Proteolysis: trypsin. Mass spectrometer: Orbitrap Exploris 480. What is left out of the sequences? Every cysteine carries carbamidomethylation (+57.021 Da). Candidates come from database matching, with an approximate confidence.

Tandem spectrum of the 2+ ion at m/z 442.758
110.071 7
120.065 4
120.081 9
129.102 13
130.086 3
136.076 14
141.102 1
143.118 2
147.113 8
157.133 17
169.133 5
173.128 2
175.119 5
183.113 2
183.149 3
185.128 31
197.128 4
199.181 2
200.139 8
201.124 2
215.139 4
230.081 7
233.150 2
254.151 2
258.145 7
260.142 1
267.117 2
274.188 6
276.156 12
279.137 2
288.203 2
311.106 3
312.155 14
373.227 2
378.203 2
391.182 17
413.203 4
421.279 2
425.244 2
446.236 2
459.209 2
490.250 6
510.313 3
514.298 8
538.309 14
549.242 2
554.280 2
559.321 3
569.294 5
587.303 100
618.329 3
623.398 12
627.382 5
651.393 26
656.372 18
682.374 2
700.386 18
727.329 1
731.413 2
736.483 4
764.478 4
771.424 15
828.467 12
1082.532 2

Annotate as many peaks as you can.
147.11	y1 +K
276.16	y2 +E
391.18	y3 +D
490.25	y4 +V
587.30	y5 +P
700.39	y6 +I
771.42	y7 +A
185.13	b2 +IA
129.10	y1-H2O
130.09	y1-NH3
258.15	y2-H2O
569.29	y5-H2O
682.37	y6-H2O
157.13	a2
169.13	int PV-CO
197.13	int PV
312.16	int PVD

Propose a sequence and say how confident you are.
IAIPVDEK, firm

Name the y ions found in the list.
y1, y2, y3, y4, y5, y6 and y7.

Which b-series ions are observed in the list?
b2.

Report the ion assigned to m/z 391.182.
That peak, m/z 391.182, is y3: the last 3 residues (DEK), charge 1+.